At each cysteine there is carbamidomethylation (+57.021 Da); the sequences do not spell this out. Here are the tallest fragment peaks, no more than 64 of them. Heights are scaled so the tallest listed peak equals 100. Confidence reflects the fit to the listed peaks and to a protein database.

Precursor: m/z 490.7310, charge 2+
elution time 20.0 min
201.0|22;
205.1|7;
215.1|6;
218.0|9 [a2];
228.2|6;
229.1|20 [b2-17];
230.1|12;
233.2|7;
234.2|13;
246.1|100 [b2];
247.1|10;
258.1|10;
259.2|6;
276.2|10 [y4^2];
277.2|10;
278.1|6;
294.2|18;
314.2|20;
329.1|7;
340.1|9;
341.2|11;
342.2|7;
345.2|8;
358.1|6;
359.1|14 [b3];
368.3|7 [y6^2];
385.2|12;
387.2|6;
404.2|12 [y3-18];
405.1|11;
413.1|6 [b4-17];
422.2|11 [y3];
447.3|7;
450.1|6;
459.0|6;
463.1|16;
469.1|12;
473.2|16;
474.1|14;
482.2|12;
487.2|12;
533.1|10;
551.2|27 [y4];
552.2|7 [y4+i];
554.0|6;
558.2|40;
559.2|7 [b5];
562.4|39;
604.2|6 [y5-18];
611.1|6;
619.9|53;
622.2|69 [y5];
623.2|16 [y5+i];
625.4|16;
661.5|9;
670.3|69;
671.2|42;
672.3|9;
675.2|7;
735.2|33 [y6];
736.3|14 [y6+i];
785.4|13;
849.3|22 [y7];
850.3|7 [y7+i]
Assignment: MNIAEQM(ox)K
Confidence in the match: 99%
Monoisotopic mass: 979.4467 Da | Bond coverage: 5 of 7 | Protein match: Arginine--tRNA ligase (argS, P46906) | Protein positions: 1-8 | Observed mass: 979.447 Da | Order not fixed by the main ion series: Q6-K8

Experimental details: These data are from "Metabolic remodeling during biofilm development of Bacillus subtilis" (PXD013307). Taxonomy: Bacillus subtilis subsp. subtilis NCIB 3610 = ATCC 6051 = DSM 10. Experimental condition: strain: NCIB 3610; material: pellicle biofilm cells; time: 28 h. The digestion used trypsin. Acquired with HCD fragmentation. Fragment tolerance: 0.5 m/z.